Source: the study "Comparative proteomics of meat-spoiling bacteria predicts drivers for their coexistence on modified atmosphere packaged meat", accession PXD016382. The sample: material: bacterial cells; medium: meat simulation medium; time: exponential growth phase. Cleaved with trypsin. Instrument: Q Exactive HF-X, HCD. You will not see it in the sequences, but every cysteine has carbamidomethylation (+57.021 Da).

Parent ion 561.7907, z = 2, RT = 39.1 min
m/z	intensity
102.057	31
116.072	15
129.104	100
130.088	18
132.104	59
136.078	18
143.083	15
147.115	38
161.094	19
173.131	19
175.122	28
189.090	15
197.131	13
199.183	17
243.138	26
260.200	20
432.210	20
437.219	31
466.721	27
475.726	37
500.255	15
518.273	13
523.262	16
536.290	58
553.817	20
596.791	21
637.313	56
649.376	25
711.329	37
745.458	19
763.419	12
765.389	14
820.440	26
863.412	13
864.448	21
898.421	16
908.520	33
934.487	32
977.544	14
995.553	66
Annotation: y1 +R 175.122 | y3 +FD 437.219 | y4 +V 536.290 | y5 +I 649.376 | y6 +N 763.419 | y7 +G 820.440 | y8 +N 934.487 | y9(2+) +T 518.273 | b2 +ST 189.090 | a2 161.094
Suggested sequence: STNGNIVFDR, secure, 99%
Mods: none
Monoisotopic mass: 1121.5465 Da
Mass error: +18.1 ppm
Share of listed intensity explained: 24%
From protein: Daptomycin-sensing surface protein LiaX (liaX, A0AAW9JQL8)
Protein positions: 376-385
Order taken from the database: F8-D9
Probably co-isolated: KSYGSLEVLK (2+), giving y1 147.115 | y2 260.200 | b5 523.262 | y7 745.458 | b7 765.389 | y8 908.520 | b9 977.544 | y9 995.553